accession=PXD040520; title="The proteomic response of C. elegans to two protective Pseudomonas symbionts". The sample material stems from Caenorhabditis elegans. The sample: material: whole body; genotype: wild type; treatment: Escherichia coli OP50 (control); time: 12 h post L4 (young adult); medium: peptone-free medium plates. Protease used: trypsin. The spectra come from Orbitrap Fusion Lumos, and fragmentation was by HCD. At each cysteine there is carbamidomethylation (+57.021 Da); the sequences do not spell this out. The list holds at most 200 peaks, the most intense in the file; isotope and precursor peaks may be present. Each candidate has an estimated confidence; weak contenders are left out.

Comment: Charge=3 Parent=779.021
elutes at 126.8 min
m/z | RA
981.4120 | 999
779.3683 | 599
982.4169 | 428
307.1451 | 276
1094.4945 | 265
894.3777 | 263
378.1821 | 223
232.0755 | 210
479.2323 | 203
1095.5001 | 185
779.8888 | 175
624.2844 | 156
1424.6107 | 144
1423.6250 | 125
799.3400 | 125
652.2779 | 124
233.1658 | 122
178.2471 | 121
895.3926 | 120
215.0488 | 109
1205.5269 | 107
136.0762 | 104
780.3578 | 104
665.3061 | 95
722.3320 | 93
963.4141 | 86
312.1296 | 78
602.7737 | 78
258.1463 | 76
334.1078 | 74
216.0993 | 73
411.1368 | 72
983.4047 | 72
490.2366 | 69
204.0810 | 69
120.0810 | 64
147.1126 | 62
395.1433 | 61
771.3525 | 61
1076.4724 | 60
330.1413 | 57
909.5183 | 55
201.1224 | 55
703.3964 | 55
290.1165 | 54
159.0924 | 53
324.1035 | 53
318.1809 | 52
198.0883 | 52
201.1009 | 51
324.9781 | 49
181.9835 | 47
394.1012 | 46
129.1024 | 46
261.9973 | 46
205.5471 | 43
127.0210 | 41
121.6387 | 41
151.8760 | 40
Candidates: {"ACYSGIFIGGSQISDGGWTACK": "99%"}
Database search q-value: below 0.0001
Order taken from the database: A1-C2, S4-I6, G9-Q12, D15-G16
Labelled peaks: 147.1126 = y1 | 307.1451 = y2 | 378.1821 = y3 | 479.2323 = y4 | 665.3061 = y5 | 722.3320 = y6 | 894.3777 = y8 | 981.4120 = y9 | 1094.4945 = y10 | 1423.6250 = y14 | 232.0755 = b2 | 395.1433 = b3 | 652.2779 = b6 | 799.3400 = b7 | 129.1024 = y1-H2O | 290.1165 = y2-NH3 | 963.4141 = y9-H2O | 1076.4724 = y10-H2O | 1205.5269 = y11-NH3 | 602.7737 = y11-H2O^2 | 204.0810 = a2 | 624.2844 = a6 | 771.3525 = a7 | 198.0883 = int(SQ-H2O) | 201.1224 = int(IS) | 216.0993 = int(SQ) | 258.1463 = int(SGI) | 318.1809 = int(GIF) | 324.1035 = int(CY) | 330.1413 = int(GGSQ) | 411.1368 = int(CYS) | 120.0810 = immonium F | 136.0762 = immonium Y | 159.0924 = immonium W | 982.4169 = y9 M+1 | 1095.5001 = y10 M+1